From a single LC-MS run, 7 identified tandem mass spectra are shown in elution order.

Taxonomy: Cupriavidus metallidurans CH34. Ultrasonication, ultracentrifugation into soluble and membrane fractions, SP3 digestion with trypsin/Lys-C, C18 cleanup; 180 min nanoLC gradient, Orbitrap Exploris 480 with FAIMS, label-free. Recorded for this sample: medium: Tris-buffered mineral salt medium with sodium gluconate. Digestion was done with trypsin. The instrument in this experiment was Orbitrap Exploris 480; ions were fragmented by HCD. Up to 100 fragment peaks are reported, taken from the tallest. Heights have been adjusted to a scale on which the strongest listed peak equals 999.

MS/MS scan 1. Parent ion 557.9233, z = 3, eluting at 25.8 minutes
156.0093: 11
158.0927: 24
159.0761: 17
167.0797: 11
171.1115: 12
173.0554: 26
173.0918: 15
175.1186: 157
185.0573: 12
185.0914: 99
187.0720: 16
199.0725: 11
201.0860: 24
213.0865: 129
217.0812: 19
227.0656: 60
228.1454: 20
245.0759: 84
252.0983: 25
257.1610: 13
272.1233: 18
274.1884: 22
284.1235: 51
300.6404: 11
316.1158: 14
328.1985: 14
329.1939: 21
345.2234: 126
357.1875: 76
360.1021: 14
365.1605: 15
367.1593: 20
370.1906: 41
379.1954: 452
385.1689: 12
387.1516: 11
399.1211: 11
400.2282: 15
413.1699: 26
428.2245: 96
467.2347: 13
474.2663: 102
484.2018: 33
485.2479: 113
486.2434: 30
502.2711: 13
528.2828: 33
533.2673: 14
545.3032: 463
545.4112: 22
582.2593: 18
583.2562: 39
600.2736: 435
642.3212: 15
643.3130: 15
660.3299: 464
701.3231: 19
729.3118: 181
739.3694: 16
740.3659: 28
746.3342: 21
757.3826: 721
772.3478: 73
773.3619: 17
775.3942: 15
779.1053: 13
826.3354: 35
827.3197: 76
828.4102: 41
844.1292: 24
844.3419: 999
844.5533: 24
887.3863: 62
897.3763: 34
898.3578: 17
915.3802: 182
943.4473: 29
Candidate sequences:
1) RAEAGDEDAPDAEAVR	99%
Mods: none
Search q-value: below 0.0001
From protein: Ribosomal RNA small subunit methyltransferase I (yraL, Q1LHS3)
Organism: Cupriavidus metallidurans
Measured neutral mass: 1670.748 Da
Identified fragments:
- 844.3419: b8
- 757.3826: y7
- 660.3299: y6
- 545.3032: y5
- 379.1954: y7^2+
- 600.2736: b6
- 915.3802: b9
- 729.3118: b7
- 175.1186: y1
- 213.0865: PD internal
- 345.2234: y3
- 485.2479: b5
- 474.2663: y4
- 185.0914: PD-CO internal
- 428.2245: b4
- 245.0759: DE internal
- 357.1875: b3
- 827.3197: b8-NH3
- 887.3863: a9
- 227.0656: DE-H2O internal
- 284.1235: DAP internal
- 370.1906: y7-H2O^2+
- 826.3354: b8-H2O
- 897.3763: b9-H2O
- 484.2018: PDAEA internal
- 943.4473: y9
- 173.0554: GD internal
- 158.0927: y1-NH3
- 201.0860: AE internal
- 274.1884: y2
- 329.1939: a3
- 228.1454: b2
- 701.3231: a7
- 217.0812: DE-CO internal
- 582.2593: b6-H2O
- 272.1233: AEA internal
- 159.0761: DA-CO internal
- 898.3578: b9-NH3
- 739.3694: y7-H2O
- 187.0720: DA internal
- 400.2282: a4
- 173.0918: AE-CO internal
- 365.1605: b7^2+
- 642.3212: y6-H2O
- 328.1985: y3-NH3
- 360.1021: DED internal
- 316.1158: EDA internal
- 467.2347: b5-H2O
- 257.1610: y2-NH3
- 171.1115: AV internal
- 387.1516: DAEA internal
- 300.6404: b6^2+

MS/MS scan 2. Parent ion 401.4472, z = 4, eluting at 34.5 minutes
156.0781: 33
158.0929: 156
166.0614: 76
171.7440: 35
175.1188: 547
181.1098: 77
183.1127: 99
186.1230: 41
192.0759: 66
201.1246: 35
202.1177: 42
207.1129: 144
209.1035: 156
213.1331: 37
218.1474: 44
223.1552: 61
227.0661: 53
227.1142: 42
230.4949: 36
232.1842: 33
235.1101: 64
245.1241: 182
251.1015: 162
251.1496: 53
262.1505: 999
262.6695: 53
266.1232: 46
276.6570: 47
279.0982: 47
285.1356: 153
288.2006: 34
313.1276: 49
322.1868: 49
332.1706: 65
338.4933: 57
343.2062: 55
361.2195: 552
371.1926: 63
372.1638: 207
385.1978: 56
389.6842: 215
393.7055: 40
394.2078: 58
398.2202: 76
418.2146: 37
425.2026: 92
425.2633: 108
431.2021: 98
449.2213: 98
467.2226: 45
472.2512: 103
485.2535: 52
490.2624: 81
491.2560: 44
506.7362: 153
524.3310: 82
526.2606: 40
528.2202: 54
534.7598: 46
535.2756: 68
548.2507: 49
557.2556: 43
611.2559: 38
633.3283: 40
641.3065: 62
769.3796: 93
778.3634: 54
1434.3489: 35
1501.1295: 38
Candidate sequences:
1) YAHLFHQDTEVSR	99%
Mods: none
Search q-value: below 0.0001
From protein: Competence-damage protein (Rmet_2064, Q1LLN3)
Organism: Cupriavidus metallidurans
Measured neutral mass: 1601.760 Da
Identified fragments:
- 262.1505: y2
- 361.2195: y3
- 175.1188: y1
- 372.1638: b3
- 245.1241: y2-NH3
- 158.0929: y1-NH3
- 209.1035: AH internal
- 285.1356: FH internal
- 506.7362: b8^2+
- 207.1129: a2
- 472.2512: y4-H2O
- 449.2213: b7^2+
- 769.3796: b6
- 490.2624: y4
- 181.1098: y3^2+
- 398.2202: HLF internal
- 535.2756: HLFH internal
- 235.1101: b2
- 223.1552: HL-CO internal
- 385.1978: b6^2+
- 343.2062: y3-H2O
- 528.2202: FHQD internal
- 251.1496: HL internal
- 485.2535: b4
- 322.1868: AHL internal
- 548.2507: b9-H2O^2+
- 266.1232: HQ internal
- 557.2556: b9^2+

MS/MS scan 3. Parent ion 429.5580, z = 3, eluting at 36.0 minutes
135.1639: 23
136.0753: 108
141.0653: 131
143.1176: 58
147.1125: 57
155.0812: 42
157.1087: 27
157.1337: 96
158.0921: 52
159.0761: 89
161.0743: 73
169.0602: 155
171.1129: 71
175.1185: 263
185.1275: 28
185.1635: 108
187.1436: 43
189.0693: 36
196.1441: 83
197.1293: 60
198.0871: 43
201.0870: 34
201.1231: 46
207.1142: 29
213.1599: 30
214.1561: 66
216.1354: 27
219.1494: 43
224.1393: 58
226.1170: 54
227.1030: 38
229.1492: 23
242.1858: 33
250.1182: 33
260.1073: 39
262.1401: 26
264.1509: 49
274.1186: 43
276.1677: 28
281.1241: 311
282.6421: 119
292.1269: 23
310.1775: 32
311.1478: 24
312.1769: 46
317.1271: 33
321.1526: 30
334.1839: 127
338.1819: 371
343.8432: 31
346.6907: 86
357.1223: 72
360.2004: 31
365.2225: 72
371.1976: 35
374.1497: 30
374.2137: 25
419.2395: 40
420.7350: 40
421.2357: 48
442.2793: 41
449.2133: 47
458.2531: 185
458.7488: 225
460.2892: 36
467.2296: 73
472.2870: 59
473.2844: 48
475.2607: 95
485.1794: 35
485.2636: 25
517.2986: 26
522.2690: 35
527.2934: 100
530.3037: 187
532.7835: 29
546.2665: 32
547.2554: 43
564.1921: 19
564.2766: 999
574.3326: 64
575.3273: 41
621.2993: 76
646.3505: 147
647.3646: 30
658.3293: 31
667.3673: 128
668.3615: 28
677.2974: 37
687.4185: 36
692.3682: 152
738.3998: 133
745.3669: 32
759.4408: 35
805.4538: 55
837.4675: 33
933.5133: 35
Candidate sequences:
1) GTGSFVAHGIGQR	99%
Mods: none
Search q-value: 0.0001
From protein: Transcriptional regulator, GntR family (Rmet_4447, Q1LEW4)
Organism: Cupriavidus metallidurans
Measured neutral mass: 1285.652 Da
Identified fragments:
- 175.1185: y1
- 530.3037: y5
- 738.3998: y7
- 141.0653: b2-H2O
- 667.3673: y6
- 334.1839: y6^2+
- 159.0761: b2
- 158.0921: y1-NH3
- 473.2844: y4
- 198.0871: b3-H2O
- 419.2395: y8^2+
- 837.4675: y8
- 360.2004: y3
- 157.1087: y1-H2O

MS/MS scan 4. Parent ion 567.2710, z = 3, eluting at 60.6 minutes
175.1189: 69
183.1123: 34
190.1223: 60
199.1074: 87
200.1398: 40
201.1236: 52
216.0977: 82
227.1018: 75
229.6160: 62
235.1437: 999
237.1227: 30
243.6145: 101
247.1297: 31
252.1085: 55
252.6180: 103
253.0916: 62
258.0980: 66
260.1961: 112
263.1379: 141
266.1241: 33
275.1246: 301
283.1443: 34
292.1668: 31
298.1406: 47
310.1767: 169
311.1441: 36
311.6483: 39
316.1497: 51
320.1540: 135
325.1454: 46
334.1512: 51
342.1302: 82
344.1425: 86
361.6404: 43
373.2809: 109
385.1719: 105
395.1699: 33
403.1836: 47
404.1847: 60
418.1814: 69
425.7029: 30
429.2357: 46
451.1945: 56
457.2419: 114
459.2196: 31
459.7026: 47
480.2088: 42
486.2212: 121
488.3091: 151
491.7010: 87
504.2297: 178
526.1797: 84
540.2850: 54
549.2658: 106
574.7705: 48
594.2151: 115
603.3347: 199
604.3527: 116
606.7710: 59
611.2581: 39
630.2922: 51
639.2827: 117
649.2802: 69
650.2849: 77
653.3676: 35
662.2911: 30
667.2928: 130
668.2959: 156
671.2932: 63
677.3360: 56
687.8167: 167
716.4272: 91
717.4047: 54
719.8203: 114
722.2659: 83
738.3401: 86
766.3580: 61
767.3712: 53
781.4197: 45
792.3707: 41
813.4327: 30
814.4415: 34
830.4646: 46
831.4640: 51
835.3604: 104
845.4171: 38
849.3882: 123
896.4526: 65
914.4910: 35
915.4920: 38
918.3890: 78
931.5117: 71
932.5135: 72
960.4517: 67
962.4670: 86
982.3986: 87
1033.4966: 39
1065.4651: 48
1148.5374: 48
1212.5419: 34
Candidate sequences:
1) NHNC[+57.0215]LVLGDQSTWR	90%
Mods: carbamidomethylation on C4
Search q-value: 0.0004
From protein: Transcriptional regulator, LysR-family (Rmet_0743, Q1LQE7)
Organism: Cupriavidus metallidurans
Measured neutral mass: 1698.791 Da
Identified fragments:
- 849.3882: y7
- 962.4670: y8
- 738.3401: b6
- 526.1797: b4
- 175.1189: y1
- 677.3360: y5
- 252.1085: b2
- 792.3707: y6
- 611.2581: b11-NH3^2+
Looks chimeric with: YVPEDHDQLM[+15.9949]FYK (3+, m/z 567.59): b2 263.1379, y2 310.1767, y3 457.2419, y6 845.4171, y7 960.4517, y9 1212.5419

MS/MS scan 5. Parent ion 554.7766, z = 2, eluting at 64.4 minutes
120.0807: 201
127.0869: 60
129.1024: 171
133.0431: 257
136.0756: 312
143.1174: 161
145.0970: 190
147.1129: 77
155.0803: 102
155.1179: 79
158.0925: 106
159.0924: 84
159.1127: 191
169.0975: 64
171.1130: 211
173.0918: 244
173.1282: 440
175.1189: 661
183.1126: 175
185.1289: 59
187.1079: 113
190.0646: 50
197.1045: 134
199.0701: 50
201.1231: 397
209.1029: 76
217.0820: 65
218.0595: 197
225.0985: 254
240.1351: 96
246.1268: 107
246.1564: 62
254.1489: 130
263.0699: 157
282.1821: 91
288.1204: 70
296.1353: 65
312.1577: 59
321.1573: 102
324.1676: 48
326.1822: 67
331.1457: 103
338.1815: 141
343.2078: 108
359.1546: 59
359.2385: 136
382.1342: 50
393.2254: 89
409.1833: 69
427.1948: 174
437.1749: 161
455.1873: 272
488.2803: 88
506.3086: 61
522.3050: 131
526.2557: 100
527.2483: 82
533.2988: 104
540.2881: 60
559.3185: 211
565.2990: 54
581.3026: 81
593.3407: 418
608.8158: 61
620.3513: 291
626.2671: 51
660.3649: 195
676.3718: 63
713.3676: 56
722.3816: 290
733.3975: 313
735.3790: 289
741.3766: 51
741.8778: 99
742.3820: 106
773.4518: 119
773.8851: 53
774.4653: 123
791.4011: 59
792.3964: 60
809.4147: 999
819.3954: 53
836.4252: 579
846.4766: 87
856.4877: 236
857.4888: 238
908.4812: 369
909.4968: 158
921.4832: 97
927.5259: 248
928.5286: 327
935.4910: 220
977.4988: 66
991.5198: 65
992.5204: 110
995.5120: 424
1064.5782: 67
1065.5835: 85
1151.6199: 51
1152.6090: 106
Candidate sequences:
1) M[+15.9949]DLGGYLPAR	90%
Mods: oxidation on M1
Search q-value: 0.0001
From protein: Pyruvate dehydrogenase E1 component (aceE, Q1LP44)
Organism: Cupriavidus metallidurans
Measured neutral mass: 1107.539 Da
Identified fragments:
- 175.1189: y1
- 733.3975: y7
- 136.0756: imm(Y)
- 263.0699: b2
- 343.2078: y3
- 158.0925: y1-NH3
- 846.4766: y8
- 326.1822: y3-NH3
- 676.3718: y6
- 246.1564: y2
- 199.0701: b2-CH4SO
Looks chimeric with: LSVSEAALYR (2+, m/z 554.80): b2 201.1231, y2 338.1815, y4 522.3050, y5 593.3407, y6 722.3816, y7 809.4147, y8 908.4812, y9 995.5120

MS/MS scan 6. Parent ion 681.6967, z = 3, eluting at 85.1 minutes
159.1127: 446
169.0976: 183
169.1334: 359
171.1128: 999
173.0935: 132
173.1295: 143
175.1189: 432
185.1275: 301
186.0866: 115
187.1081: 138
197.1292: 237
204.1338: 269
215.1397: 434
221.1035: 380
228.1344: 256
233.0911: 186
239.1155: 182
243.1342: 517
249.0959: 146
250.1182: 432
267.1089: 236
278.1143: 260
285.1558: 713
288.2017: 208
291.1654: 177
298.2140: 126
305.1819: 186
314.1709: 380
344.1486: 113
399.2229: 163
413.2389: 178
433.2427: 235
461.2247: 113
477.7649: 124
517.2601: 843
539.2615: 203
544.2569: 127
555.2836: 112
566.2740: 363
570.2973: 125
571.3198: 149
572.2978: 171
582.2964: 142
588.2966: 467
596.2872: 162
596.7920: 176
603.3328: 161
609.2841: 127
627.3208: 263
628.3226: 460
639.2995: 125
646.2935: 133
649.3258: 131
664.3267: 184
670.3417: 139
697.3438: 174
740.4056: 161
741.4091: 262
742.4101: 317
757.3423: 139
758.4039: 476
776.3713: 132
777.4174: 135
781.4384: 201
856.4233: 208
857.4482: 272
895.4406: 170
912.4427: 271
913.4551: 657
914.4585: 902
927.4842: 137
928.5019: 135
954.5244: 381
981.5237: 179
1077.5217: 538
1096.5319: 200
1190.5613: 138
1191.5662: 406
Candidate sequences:
1) IEAVVVYNSNPVAVAPESGK	90%
Mods: none
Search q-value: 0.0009
From protein: Molybdopterin oxidoreductase (Rmet_3151, Q1LIK3)
Organism: Cupriavidus metallidurans
Measured neutral mass: 2042.068 Da
Identified fragments:
- 517.2601: y5
- 243.1342: b2
- 758.4039: y8
- 588.2966: y6
- 215.1397: a2
- 954.5244: y10
- 314.1709: b3
- 204.1338: y2
- 413.2389: b4
- 291.1654: y3
- 399.2229: EAVV internal
- 670.3417: y7-NH3
- 187.1081: y2-NH3
- 298.2140: VVV internal
- 477.7649: y10^2+

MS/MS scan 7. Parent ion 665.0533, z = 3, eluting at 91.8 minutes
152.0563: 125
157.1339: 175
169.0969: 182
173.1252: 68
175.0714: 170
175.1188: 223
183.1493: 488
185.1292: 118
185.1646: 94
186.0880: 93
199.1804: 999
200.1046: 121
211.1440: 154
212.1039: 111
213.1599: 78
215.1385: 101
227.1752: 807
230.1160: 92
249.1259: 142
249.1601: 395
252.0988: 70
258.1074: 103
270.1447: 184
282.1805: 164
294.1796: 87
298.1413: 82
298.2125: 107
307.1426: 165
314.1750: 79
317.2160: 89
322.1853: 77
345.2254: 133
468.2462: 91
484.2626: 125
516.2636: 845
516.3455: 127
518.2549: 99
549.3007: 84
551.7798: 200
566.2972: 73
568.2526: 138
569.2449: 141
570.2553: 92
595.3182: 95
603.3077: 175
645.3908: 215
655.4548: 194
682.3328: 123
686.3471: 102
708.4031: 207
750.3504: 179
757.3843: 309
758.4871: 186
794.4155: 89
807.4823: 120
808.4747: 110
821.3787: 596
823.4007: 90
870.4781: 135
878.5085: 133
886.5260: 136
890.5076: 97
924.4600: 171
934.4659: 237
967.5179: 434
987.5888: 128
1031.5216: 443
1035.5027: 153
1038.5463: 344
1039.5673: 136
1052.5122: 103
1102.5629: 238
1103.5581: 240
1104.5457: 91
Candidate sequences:
1) SSLVAHLVAQTQLEAKAVK	90%
Mods: none
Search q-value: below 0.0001
From protein: Histone-like DNA-binding protein (Rmet_4742, Q1LE22)
Organism: Cupriavidus metallidurans
Measured neutral mass: 1992.138 Da
Identified fragments:
- 645.3908: y6
- 708.4031: b7
- 758.4871: y7
- 270.1447: b3-H2O
- 175.0714: b2
- 886.5260: y8
- 878.5085: b9
- 987.5888: y9
- 516.3455: y5
- 807.4823: b8
- 595.3182: b6
- 317.2160: y3
Looks chimeric with: LIAPIAM[+15.9949]EEGLR (2+, m/z 664.87): y1 175.1188, b2 227.1752, b3 298.2125, y3 345.2254, y5 603.3077, y7 821.3787, y8 934.4659, y9 1031.5216